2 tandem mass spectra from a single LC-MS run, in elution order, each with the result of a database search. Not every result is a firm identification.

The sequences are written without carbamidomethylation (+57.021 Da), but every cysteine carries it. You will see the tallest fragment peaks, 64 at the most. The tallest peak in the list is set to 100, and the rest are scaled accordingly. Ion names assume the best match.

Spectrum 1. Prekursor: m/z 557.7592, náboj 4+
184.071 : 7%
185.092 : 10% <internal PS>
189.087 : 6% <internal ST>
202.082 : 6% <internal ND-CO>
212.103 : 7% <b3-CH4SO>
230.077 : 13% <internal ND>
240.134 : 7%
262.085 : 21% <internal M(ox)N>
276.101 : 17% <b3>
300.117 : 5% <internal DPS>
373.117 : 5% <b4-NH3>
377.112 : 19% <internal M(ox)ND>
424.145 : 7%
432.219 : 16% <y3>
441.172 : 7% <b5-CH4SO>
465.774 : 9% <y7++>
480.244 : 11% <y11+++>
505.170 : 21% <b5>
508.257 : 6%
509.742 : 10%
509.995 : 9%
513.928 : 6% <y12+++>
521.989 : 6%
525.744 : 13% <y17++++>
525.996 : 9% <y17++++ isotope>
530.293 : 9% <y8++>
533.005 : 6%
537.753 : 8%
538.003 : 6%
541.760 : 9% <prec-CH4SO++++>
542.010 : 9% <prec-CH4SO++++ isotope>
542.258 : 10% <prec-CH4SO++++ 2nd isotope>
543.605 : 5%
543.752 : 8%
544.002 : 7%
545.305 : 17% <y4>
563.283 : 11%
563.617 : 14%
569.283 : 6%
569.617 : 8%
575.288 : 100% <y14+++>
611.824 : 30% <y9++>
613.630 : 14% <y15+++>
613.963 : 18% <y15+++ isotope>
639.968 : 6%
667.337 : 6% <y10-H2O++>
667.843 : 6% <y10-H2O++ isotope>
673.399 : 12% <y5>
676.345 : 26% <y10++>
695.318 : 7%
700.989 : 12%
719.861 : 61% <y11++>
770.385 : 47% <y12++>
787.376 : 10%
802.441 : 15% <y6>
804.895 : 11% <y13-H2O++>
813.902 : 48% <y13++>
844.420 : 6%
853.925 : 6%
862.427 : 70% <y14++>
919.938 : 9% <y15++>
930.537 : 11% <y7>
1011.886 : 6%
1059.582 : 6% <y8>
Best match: GAM(ox)NDPSTSEYEKEKLQER (0.99)
Precursor error: +0.6 ppm; Backbone bonds with an ion: 15 of 18; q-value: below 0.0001; Stretches of unproven order: G1-A2, Q17-R19

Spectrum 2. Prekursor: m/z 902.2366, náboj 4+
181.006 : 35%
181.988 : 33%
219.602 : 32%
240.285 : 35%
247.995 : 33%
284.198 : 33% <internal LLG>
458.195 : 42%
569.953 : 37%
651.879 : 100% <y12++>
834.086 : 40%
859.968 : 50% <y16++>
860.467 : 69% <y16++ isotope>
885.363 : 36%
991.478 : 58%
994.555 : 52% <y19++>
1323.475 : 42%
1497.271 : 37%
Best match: STAEYAALEQNLTLLGLVGMLDPPRPEVPAAIQK (0.60) / other (0.40)

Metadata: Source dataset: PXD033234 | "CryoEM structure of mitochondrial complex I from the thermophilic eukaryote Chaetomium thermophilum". organism=Thermochaetoides thermophila. Experimental condition: material: purified mitochondrial complex I. Digestion of the proteins employed trypsin. Instrument: Orbitrap Fusion Lumos (fragmentation by HCD).